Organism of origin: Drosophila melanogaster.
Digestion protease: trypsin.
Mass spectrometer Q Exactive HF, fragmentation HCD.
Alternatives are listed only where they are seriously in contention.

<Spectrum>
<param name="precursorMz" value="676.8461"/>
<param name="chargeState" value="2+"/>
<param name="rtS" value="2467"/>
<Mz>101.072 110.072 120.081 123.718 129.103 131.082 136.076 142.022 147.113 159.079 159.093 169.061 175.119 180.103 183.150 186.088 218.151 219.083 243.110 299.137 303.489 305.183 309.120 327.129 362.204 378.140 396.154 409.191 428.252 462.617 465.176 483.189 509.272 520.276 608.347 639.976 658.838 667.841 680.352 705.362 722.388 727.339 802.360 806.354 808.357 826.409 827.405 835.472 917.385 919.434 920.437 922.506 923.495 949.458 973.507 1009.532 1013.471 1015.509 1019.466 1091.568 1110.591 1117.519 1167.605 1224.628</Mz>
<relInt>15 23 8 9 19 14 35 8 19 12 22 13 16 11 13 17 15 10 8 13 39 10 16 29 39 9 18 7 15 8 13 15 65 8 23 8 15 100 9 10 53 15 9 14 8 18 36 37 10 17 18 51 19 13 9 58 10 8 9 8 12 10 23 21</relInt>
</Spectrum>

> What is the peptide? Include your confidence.
QGGTSSLNVFGSAK [firm]

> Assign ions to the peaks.
y1 +K (147.113), y2 +A (218.151), y3 +S (305.183), y4 +G (362.204), y5 +F (509.272), y6 +V (608.347), y7 +N (722.388), y8 +L (835.472), y9 +S (922.506), y10 +S (1009.532), y11 +T (1110.591), y12 +G (1167.605), y13 +G (1224.628), b2 +QG (186.088), b3 +G (243.110), y1-H2O (129.103), y7-NH3 (705.362), b2-NH3 (169.061), b4-NH3 (327.129), b8-H2O (727.339), b9-H2O (826.409), b9-NH3 (827.405), b12-H2O (1117.519), a1 (101.072), p-H2O(2+) (667.841), internal GT-CO (131.082), internal GT (159.079), imm. F (120.081)

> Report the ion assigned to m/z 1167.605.
You are looking at y12 at m/z 1167.605, which corresponds to the last 12 residues (GTSSLNVFGSAK), charge 1+.